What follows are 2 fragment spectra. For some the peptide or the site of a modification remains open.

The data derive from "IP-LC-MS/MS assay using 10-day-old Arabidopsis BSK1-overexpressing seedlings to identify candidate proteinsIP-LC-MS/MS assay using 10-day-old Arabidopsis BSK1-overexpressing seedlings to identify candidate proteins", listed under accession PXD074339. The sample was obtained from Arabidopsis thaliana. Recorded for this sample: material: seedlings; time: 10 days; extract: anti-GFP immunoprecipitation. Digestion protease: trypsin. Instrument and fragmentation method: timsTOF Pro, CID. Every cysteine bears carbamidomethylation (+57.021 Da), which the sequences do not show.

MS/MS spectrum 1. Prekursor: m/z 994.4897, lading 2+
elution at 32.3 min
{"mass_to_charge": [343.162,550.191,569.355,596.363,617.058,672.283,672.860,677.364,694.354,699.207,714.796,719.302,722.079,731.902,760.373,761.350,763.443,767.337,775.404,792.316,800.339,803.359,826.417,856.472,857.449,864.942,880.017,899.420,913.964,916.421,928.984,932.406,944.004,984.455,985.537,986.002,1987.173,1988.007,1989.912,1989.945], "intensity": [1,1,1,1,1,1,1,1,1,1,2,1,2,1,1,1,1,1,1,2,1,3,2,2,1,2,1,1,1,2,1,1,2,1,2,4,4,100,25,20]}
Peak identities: b(8) (916.42) | y(15)^2 (864.94) | y(16)^2 (928.98)
Possible peptides:
- MKEGQNDIFYITGESKK (low, 60%)

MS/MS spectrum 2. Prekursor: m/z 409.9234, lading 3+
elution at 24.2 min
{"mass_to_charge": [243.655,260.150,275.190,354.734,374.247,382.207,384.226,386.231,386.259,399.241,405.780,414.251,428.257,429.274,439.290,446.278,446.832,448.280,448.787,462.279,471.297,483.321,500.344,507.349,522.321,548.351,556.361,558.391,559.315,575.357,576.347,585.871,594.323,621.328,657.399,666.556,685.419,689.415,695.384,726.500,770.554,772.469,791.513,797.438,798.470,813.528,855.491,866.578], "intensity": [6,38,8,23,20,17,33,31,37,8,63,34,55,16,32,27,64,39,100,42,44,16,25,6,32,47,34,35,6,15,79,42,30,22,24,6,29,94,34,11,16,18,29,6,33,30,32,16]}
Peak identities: b(4) (428.26) | y(10)^2 (585.87) | b(5) (556.36) | b(8) (855.49) | y(5) (575.36)
Possible peptides:
- GLTRKPMALIK (low, 45%)